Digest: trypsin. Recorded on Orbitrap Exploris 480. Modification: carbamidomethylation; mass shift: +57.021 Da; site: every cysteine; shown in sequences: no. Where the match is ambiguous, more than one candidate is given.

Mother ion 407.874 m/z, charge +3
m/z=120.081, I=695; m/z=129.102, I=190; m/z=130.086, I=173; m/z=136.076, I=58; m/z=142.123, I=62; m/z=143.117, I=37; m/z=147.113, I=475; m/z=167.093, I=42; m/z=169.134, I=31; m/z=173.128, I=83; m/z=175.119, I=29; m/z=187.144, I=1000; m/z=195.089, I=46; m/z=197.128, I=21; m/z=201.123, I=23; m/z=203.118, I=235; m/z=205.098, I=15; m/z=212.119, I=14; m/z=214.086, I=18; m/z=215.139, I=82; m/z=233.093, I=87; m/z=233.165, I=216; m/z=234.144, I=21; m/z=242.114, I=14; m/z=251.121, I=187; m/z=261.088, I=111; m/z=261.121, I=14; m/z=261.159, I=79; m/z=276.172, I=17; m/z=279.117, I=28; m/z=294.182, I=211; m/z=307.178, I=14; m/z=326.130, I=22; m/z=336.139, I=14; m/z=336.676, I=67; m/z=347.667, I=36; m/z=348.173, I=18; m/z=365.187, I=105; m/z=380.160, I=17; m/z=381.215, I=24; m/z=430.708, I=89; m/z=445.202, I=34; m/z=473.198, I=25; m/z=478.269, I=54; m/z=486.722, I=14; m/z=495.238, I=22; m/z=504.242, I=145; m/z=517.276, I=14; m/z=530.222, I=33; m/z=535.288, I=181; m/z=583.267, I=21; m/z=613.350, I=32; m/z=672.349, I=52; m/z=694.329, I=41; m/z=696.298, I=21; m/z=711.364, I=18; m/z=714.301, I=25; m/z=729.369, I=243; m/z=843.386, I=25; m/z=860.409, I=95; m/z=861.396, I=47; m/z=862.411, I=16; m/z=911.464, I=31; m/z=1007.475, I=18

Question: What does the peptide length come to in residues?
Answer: 11 residues.

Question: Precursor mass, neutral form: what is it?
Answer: 1220.600 Da, calculated as (m/z − 1.00728) × 3.

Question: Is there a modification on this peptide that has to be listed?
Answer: Modifications to report: none.

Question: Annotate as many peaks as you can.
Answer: 147.11 -> y1; 294.18 -> y2; 381.22 -> y3; 478.27 -> y4; 535.29 -> y5; 672.35 -> y6; 336.68 -> y6^2; 729.37 -> y7; 365.19 -> y7^2; 860.41 -> y8; 430.71 -> y8^2; 1007.48 -> y9; 504.24 -> y9^2; 215.14 -> b2; 129.10 -> y1-H2O; 130.09 -> y1-NH3; 276.17 -> y2-H2O; 517.28 -> y5-H2O; 711.36 -> y7-H2O; 843.39 -> y8-NH3; 495.24 -> y9-H2O^2; 197.13 -> b2-H2O; 187.14 -> a2; 167.09 -> internal GH-CO; 195.09 -> internal GH; 233.17 -> internal IF-CO; 242.11 -> internal GPS; 251.12 -> internal FM-CO; 261.16 -> internal IF; 279.12 -> internal FM; 326.13 -> internal MGH; 336.14 -> internal FMG; 473.20 -> internal FMGH; 120.08 -> imm. F

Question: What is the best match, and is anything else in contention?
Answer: TIFMGHGPSFK [99%]

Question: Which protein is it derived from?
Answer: SMB domain-containing protein (A0A8C4NZ37), residues 562 to 572 (not unique: other genes encoding it, 8).

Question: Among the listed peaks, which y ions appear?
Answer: y1, y2, y3, y4, y5, y6, y7, y8 and y9.